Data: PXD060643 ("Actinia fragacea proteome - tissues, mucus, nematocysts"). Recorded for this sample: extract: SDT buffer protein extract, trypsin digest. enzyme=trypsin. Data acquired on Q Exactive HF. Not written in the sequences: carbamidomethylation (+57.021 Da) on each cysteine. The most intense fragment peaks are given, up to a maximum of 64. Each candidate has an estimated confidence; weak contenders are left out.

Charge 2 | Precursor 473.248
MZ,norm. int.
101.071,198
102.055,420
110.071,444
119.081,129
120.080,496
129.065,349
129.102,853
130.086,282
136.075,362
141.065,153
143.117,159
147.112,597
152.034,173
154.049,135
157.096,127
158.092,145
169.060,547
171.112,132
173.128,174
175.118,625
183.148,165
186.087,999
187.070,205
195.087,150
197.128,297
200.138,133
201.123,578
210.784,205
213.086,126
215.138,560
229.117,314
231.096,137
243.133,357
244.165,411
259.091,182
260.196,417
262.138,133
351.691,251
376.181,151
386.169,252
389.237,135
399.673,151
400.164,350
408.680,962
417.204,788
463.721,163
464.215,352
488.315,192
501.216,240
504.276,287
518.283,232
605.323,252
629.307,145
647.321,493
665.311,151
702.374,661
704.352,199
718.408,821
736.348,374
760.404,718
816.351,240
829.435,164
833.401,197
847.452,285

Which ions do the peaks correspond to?
m/z 101.071: Q immonium
m/z 102.055: E immonium
m/z 129.102: y1-H2O
m/z 130.086: y1-NH3
m/z 147.112: y1
m/z 158.092: a2
m/z 169.060: b2-NH3
m/z 186.087: b2
m/z 260.196: y2
m/z 389.237: y3
m/z 501.216: internal-LEEE
m/z 518.283: y4
m/z 629.307: y5-H2O
m/z 647.321: y5
m/z 760.404: y6

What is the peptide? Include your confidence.
GQLEEEIK [99%]

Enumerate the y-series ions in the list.
y1, y2, y3, y4, y5 and y6.

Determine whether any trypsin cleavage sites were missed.
No missed cleavages.